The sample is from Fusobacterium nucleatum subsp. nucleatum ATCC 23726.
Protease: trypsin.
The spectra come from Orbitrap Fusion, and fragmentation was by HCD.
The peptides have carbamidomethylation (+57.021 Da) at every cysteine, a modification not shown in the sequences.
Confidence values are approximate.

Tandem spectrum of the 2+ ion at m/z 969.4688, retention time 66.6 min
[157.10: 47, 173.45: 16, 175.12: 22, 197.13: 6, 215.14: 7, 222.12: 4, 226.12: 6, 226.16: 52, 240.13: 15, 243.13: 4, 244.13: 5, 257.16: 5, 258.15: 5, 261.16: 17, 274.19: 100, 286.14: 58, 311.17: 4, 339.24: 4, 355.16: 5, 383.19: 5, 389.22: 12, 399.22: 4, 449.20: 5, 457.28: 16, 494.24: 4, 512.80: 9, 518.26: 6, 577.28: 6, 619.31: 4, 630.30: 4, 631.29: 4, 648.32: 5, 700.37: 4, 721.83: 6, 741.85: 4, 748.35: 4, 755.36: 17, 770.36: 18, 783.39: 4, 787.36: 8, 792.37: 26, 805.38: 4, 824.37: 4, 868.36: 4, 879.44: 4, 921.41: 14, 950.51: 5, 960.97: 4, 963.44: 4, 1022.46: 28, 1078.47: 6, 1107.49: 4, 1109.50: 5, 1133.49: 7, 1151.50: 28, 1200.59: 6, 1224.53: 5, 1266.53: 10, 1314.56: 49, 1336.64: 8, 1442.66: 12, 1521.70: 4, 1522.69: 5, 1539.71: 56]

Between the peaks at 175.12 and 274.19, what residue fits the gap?
Taking the difference yields 99.07, in agreement with valine (V), residue mass 99.07.

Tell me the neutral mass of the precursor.
1936.923 Da, calculated as (m/z − 1.00728) × 2.

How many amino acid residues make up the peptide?
18 residues long.

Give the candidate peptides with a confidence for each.
GVELPKYETEGSAGMDVR (confident, 99%)

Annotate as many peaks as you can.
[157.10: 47 [b2], 173.45: 16 [none], 175.12: 22 [y1], 197.13: 6 [none], 215.14: 7 [int. EL-CO], 222.12: 4 [none], 226.12: 6 [none], 226.16: 52 [int. PK], 240.13: 15 [none], 243.13: 4 [int. EL], 244.13: 5 [none], 257.16: 5 [y2-NH3], 258.15: 5 [a3], 261.16: 17 [none], 274.19: 100 [y2], 286.14: 58 [b3], 311.17: 4 [none], 339.24: 4 [int. LPK], 355.16: 5 [none], 383.19: 5 [none], 389.22: 12 [y3], 399.22: 4 [b4], 449.20: 5 [none], 457.28: 16 [none], 494.24: 4 [none], 512.80: 9 [none], 518.26: 6 [int. PKYE], 577.28: 6 [y5], 619.31: 4 [int. PKYET], 630.30: 4 [y6-H2O], 631.29: 4 [y6-NH3], 648.32: 5 [y6], 700.37: 4 [none], 721.83: 6 [y13^2], 741.85: 4 [none], 748.35: 4 [int. PKYETE], 755.36: 17 [none], 770.36: 18 [y14^2], 783.39: 4 [none], 787.36: 8 [none], 792.37: 26 [y8], 805.38: 4 [none], 824.37: 4 [b16-NH3^2], 868.36: 4 [none], 879.44: 4 [none], 921.41: 14 [y9], 950.51: 5 [none], 960.97: 4 [none], 963.44: 4 [none], 1022.46: 28 [y10], 1078.47: 6 [none], 1107.49: 4 [none], 1109.50: 5 [none], 1133.49: 7 [y11-H2O], 1151.50: 28 [y11], 1200.59: 6 [none], 1224.53: 5 [none], 1266.53: 10 [none], 1314.56: 49 [y12], 1336.64: 8 [none], 1442.66: 12 [y13], 1521.70: 4 [y14-H2O], 1522.69: 5 [y14-NH3], 1539.71: 56 [y14]]

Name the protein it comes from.
Deoxyuridine 5'-triphosphate nucleotidohydrolase (dut, Q8RER7), residues 13 to 30.

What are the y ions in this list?
y1, y2, y3, y5, y6, y8, y9, y10, y11, y12, y13 and y14.

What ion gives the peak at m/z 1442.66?
Identity of m/z 1442.66: y13 - the last 13 residues (KYETEGSAGMDVR), charge 1+.

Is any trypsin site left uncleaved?
The count is 1, after K6.